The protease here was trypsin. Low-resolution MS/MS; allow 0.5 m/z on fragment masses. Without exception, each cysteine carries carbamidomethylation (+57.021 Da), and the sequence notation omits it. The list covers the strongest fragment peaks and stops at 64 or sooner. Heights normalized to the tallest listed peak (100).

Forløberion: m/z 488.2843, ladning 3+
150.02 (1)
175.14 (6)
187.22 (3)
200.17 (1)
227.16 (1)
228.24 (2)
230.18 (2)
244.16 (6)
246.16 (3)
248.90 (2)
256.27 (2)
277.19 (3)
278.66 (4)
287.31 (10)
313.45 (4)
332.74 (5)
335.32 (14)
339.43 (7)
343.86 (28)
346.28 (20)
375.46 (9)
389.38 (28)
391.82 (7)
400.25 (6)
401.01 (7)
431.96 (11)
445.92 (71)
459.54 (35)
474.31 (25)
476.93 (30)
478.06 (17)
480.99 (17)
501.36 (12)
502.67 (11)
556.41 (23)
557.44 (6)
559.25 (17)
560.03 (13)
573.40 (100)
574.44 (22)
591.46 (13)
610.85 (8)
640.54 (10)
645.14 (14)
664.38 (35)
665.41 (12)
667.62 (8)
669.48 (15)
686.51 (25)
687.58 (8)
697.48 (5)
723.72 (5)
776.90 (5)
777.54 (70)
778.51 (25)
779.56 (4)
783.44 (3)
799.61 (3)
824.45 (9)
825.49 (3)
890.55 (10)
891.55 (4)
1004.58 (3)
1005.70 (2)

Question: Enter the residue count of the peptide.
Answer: Peptide length = 12 residues.

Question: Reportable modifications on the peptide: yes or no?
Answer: Yes (carbamylation on K11).

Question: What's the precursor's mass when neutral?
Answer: The calculation (m/z − 1.00728) × 3 returns 1461.831 Da.

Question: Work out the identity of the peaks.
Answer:
mz,ion
175.14,y1 +R
346.28,y2 +K[Carbamyl]
459.54,y3 +L
573.40,y4 +N
287.31,y4++
686.51,y5 +I
343.86,y5++
799.61,y6 +I
400.25,y6++
501.36,b5
664.38,b6 +Y
332.74,b6++
777.54,b7 +I
389.38,b7++
890.55,b8 +I
445.92,b8++
1004.58,b9 +N
502.67,b9++
559.25,b10++ +L
645.14,b11++ +K[Carbamyl]
556.41,y4-NH3
669.48,y5-NH3
557.44,y4-NH3 isotope
574.44,y4 isotope
665.41,b6 isotope
687.58,y5 isotope
778.51,b7 isotope
891.55,b8 isotope
1005.70,b9 isotope

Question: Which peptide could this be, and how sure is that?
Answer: KSDGIYIINLK[Carbamyl]R (90%)

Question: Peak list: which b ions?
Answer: b5, b6, b7, b8, b9, b10 and b11.

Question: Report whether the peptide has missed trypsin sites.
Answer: Missed after K1; count 1.